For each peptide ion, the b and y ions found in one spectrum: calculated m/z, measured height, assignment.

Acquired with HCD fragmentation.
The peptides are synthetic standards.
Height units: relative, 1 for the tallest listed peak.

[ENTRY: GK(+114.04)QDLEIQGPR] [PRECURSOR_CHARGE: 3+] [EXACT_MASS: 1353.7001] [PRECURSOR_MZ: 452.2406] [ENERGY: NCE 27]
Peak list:
136.589[0.01] = y2++
175.119[0.12] = y1+
272.130[0.05] = b4++
272.172[0.05] = y2+
285.672[0.10] = y5++
300.167[0.09] = b2+
328.672[0.02] = b5++
329.193[0.67] = y3+
393.193[0.04] = b6++
428.225[0.05] = b3+
449.735[0.01] = b7++
457.252[1.00] = y4+
543.252[0.18] = b4+
570.336[0.53] = y5+
656.336[0.18] = b5+
699.378[0.26] = y6+
785.379[0.43] = b6+
812.462[0.02] = y7+
898.463[0.05] = b7+
$$$$

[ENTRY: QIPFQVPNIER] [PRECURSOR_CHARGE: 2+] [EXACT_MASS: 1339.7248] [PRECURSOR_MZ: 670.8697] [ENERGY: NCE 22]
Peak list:
242.150[0.20] = b2+
550.298[1.00] = y9++
606.840[0.01] = y10++
628.341[0.21] = y5+
713.398[0.02] = b6+
727.410[0.06] = y6+
855.468[0.04] = y7+
1002.537[0.02] = y8+
1099.589[0.51] = y9+
$$$$

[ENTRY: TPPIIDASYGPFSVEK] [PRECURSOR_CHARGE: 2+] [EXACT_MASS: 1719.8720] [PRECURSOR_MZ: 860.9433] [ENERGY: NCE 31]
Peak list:
147.113[0.06] = y1+
199.108[0.33] = b2+
276.155[0.11] = y2+
296.160[0.28] = b3+
375.224[0.08] = y3+
409.245[0.24] = b4+
462.256[0.13] = y4+
522.329[0.08] = b5+
706.377[0.23] = y6+
761.893[0.11] = y14++
763.398[0.33] = y7+
810.419[1.00] = y15++
926.462[0.25] = y8+
1013.494[0.29] = y9+
1084.531[0.43] = y10+
1199.558[0.47] = y11+
1312.642[0.44] = y12+
1425.726[0.09] = y13+
1522.779[0.79] = y14+
$$$$

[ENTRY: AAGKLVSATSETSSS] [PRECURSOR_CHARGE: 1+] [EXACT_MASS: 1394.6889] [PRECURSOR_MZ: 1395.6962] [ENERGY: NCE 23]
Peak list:
441.282[0.13] = b5+
540.350[0.57] = b6+
627.382[0.29] = b7+
698.420[0.62] = b8+
769.321[0.10] = y8+
799.467[0.44] = b9+
856.353[0.30] = y9+
886.499[0.35] = b10+
955.421[0.21] = y10+
1015.542[1.00] = b11+
1068.505[0.14] = y11+
1116.589[0.79] = b12+
1203.622[0.69] = b13+
1253.622[0.18] = y13+
1290.654[0.86] = b14+
$$$$

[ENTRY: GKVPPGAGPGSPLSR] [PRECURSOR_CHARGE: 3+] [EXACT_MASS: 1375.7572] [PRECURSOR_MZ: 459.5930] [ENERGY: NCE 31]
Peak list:
175.119[0.18] = y1+
186.124[0.31] = b2+
236.648[0.31] = y4++
262.151[0.08] = y2+
280.164[0.05] = y5++
285.192[0.21] = b3+
304.182[0.08] = b7++
332.692[0.05] = b8++
357.201[0.71] = y7++
375.235[0.13] = y3+
382.245[0.06] = b4+
385.711[0.08] = y8++
409.730[0.03] = b10++
421.230[0.04] = y9++
453.246[0.05] = b11++
472.288[1.00] = y4+
498.267[0.24] = y11++
536.319[0.19] = b6+
546.793[0.68] = y12++
559.320[0.31] = y5+
596.328[0.06] = y13++
607.356[0.14] = b7+
616.341[0.77] = y6+
664.378[0.28] = b8+
713.394[0.39] = y7+
770.416[0.16] = y8+
818.452[0.04] = b10+
841.453[0.03] = y9+
898.474[0.07] = y10+
905.484[0.02] = b11+
995.527[0.08] = y11+
$$$$

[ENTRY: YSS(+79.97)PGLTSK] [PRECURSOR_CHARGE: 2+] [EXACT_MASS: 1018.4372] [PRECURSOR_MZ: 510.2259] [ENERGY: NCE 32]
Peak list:
147.113[0.10] = y1+
234.145[0.14] = y2+
251.103[0.19] = b2+
301.679[0.25] = y6++
335.193[0.31] = y3+
418.101[0.08] = b3+
448.277[0.17] = y4+
505.298[0.24] = y5+
572.175[0.02] = b5+
602.351[1.00] = y6+
769.349[0.14] = y7+
856.381[0.18] = y8+
$$$$